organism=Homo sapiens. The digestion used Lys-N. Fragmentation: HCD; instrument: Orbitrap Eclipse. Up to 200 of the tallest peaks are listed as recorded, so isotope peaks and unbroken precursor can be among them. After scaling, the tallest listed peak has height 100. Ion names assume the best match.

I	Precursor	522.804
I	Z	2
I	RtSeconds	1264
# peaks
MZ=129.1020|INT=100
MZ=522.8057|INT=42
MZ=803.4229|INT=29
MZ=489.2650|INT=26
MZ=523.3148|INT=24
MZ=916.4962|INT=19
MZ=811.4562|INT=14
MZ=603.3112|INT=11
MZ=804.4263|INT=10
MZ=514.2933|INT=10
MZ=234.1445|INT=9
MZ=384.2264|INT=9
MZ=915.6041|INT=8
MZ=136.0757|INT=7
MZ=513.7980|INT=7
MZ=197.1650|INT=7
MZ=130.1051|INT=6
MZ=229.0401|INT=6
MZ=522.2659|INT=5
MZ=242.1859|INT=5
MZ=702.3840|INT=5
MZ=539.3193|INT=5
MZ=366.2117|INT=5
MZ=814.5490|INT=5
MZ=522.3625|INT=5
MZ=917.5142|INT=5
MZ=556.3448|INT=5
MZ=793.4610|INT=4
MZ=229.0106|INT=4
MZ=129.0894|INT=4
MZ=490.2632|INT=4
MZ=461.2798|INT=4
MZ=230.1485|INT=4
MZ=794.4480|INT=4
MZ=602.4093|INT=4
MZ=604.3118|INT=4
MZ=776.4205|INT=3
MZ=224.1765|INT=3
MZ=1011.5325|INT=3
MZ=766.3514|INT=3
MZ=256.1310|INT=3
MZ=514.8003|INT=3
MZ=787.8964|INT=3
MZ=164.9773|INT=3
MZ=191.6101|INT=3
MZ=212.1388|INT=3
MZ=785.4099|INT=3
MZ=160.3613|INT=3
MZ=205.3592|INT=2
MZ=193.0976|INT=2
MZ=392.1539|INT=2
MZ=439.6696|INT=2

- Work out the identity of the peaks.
  212.1388: int TK-H2O; 224.1765: b2-H2O; 230.1485: int TK; 234.1445: y2; 242.1859: b2; 256.1310: int PGT; 384.2264: int PGTK; 461.2798: b9-H2O++; 489.2650: y5; 513.7980: p-H2O++; 514.2933: p-NH3++; 522.8057: p++; 539.3193: b5-NH3; 556.3448: b5; 603.3112: y6; 604.3118: y6 13C; 702.3840: y7; 785.4099: y8-H2O; 793.4610: b8-H2O; 794.4480: b8-NH3; 803.4229: y8; 804.4263: y8 13C; 811.4562: b8

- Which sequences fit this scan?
  KLTVNPGTKS
Conf.: confident, 99%

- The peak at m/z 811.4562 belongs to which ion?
  Ion: b8. m/z: 811.4562. Corresponds to the first 8 residues (KLTVNPGT), charge 1+.

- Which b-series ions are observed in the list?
  b2, b5 and b8.